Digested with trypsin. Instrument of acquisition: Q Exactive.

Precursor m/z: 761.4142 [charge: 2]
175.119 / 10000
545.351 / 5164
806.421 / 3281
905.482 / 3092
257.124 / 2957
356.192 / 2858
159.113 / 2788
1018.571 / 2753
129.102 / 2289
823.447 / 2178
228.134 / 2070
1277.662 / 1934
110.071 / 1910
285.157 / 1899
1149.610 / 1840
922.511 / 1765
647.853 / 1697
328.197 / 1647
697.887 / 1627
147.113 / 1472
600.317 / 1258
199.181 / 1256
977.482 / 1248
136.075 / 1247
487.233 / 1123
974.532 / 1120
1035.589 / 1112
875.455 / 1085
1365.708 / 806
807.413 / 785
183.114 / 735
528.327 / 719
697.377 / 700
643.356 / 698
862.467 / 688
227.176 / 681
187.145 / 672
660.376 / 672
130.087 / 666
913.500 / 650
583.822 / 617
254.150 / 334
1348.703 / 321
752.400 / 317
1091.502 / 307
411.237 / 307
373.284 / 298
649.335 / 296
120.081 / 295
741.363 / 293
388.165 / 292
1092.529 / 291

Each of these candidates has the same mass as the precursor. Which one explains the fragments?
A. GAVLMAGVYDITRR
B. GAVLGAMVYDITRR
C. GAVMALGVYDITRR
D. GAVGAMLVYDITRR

D, that is, GAVGAMLVYDITRR. Count of matched b and y ions: 10 for A, 10 for B, 10 for C and 15 for D.

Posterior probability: 0.99
Fragment assignments: 136.075: imm Y, 175.119: y1, 228.134: b3, 285.157: b4, 328.197: a5, 356.192: b5, 487.233: b6, 528.327: y4-NH3, 545.351: y4, 583.822: y9 2+, 600.317: b7, 643.356: y5-NH3, 647.853: y11 2+, 660.376: y5, 697.377: y12 2+, 752.400: prec-H2O 2+, 806.421: y6-NH3, 823.447: y6, 905.482: y7-NH3, 922.511: y7, 977.482: b10, 1018.571: y8-NH3, 1035.589: y8, 1149.610: y9-NH3, 1277.662: y11-NH3